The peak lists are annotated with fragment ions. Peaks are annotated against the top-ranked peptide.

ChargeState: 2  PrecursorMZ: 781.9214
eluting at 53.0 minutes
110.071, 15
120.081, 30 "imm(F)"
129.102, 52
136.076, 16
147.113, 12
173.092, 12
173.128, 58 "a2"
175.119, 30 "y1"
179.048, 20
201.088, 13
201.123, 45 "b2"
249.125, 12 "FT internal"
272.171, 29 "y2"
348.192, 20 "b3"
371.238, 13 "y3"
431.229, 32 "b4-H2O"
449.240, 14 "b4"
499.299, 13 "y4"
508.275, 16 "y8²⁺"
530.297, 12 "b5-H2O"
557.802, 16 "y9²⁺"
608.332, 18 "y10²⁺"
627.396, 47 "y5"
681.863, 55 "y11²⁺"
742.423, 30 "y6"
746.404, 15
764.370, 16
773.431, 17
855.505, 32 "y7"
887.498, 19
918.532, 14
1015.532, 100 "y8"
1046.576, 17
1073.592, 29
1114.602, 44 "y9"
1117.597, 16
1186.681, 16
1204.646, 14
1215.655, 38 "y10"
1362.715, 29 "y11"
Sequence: SIFTVC(+57.02)LDKQVPR
Est. probability: 99%
Intensity explained: 70%
Backbone bonds with an ion: 11 of 12
Residues whose order the peaks leave open: S1-I2

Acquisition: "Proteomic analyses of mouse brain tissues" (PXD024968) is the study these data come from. The sample material stems from Mus musculus. The study examines brain proteome changes in a creatine transporter (Slc6a8) knockout mouse model of creatine transporter deficiency and the effect of intranasal dodecyl creatine ester treatment. Label-free proteomics was done on cortex, hippocampus, cerebellum, brain stem and muscle from wild-type, vehicle-treated knockout and treated knockout mice (8 per group). This run set holds vehicle-treated knockout and wild-type mice. The protease here was trypsin. The fragmentation method was HCD, and the measurements were made on Q Exactive HF.